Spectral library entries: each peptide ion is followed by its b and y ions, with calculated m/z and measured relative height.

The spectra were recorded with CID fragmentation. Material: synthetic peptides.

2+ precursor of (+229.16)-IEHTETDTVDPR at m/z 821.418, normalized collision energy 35
272.172 40 y2
472.297 2 b2
587.315 6 y5
609.356 1 b3
803.389 3 y7
839.446 2 b5
1055.521 11 b7
1170.539 3 y10
1255.637 1 b9
1299.581 1 y11
1370.664 100 b10

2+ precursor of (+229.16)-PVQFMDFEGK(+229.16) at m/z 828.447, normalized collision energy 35
376.276 11 y1
426.291 18 b2
433.297 37 y2
554.350 32 b3
562.340 9 y3
615.805 1 y8^2
701.418 28 b4
709.408 100 y4
832.459 4 b5
947.486 91 b6
955.476 27 y6
1094.554 9 b7
1102.544 36 y7
1223.597 32 b8
1230.603 14 y8
1280.618 7 b9
1329.671 5 y9

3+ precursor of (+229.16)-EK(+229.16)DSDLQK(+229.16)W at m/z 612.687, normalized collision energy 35
359.213 5 b1
416.252 68 b3^2
459.768 3 b4^2
517.282 100 b5^2
560.795 2 y7^2
562.355 9 y2
573.824 5 b6^2
637.853 12 b7^2
690.414 5 y3
739.424 5 y8^2
803.498 37 y4
816.482 1 b8^2
831.498 12 b3
918.530 2 b4
1005.557 15 y6
1033.557 2 b5
1120.584 1 y7

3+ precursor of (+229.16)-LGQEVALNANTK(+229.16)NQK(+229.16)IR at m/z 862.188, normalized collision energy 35
343.254 13 b1
400.276 6 b2
528.334 11 b3
622.914 4 y6^2
645.461 6 y3
657.377 34 b4
673.438 9 y7^2
730.459 11 y8^2
756.445 23 b5
765.978 9 y9^2
773.519 4 y4
822.999 13 y10^2
827.482 25 b6
849.501 11 b12^2
879.541 11 y11^2
887.562 11 y5
906.523 15 b13^2
915.060 36 y12^2
940.567 11 b7
964.594 45 y13^2
970.552 6 b14^2
1029.115 23 y14^2
1054.609 9 b8
1093.145 17 y15^2
1121.655 100 y16^2
1125.646 6 b9
1149.181 15 b15^2
1205.723 55 b16^2
1239.689 6 b10
1244.820 4 y6
1459.911 4 y8
1530.948 4 y9
1644.991 4 y10
1829.112 2 y12

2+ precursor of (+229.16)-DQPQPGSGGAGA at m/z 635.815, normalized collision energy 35
275.135 1 y4
332.156 5 y5
419.188 1 y6
473.256 9 b2
476.210 1 y7
573.263 70 y8
698.367 100 b4
798.374 8 y10
852.441 3 b6
939.473 11 b7
996.495 3 b8
1053.516 3 b9

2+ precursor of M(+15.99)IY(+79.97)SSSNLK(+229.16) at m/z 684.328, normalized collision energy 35
261.127 10 b2
345.721 1 y4^2
376.276 100 y1
489.360 43 y2
504.156 38 b3
554.268 6 y7^2
591.188 15 b4
603.403 45 y3
610.810 7 y8^2
678.220 2 b5
690.435 24 y4
765.253 2 b6
777.467 32 y5
864.499 62 y6
879.295 14 b7
992.379 43 b8
1107.528 48 y7
1220.613 2 y8

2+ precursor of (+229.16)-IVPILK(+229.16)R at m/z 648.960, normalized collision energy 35
343.254 60 b1
428.303 7 y5^2
442.323 65 b2
477.837 9 y6^2
532.377 3 y2
539.375 1 b3
561.904 12 b6^2
652.460 1 b4
758.545 2 y4
765.544 3 b5
855.598 100 y5
954.666 46 y6
1122.802 14 b6

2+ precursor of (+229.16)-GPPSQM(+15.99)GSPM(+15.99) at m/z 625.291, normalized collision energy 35
263.106 54 y2
287.192 3 b1
350.138 2 y3
407.159 2 y4
554.195 6 y5
568.329 4 b4
682.253 3 y6
696.388 8 b5
843.423 10 b6
900.445 3 b7
963.391 4 y9
987.477 100 b8

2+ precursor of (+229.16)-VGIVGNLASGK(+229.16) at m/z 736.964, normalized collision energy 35
329.239 28 b1
376.276 11 y1
386.260 43 b2
433.297 24 y2
499.344 82 b3
520.329 46 y3
591.366 54 y4
598.413 65 b4
655.434 18 b5
704.450 27 y5
769.477 31 b6
818.493 19 y6
875.515 100 y7
882.561 36 b7
953.598 29 b8
974.583 80 y8
1040.630 15 b9
1087.667 11 y9
1097.652 6 b10
1144.689 67 y10

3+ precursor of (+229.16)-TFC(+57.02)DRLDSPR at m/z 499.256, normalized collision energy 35
175.119 8 y1
272.172 3 y2
331.218 3 b1
359.204 54 y3
372.212 44 y6^2
429.725 1 y7^2
455.226 15 b5^2
474.231 13 y4
478.286 9 b2
511.768 2 b6^2
569.282 100 b7^2
583.275 5 y9^2
587.315 12 y5
612.798 18 b8^2
638.317 5 b3
661.324 14 b9^2
753.344 20 b4

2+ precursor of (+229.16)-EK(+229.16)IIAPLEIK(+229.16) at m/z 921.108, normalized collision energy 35
359.213 6 b1
376.276 37 y1
489.360 45 y2
507.342 6 b5^2
555.868 2 b6^2
612.410 5 b7^2
618.402 18 y3
676.931 24 b8^2
716.471 42 b2
731.486 5 y4
733.473 6 b9^2
742.005 65 y9^2
828.539 96 y5
829.555 77 b3
899.576 58 y6
942.639 56 b4
1012.660 47 y7
1013.676 100 b5
1110.729 2 b6
1125.745 25 y8
1223.813 15 b7
1352.855 52 b8
1465.939 34 b9
1483.002 10 y9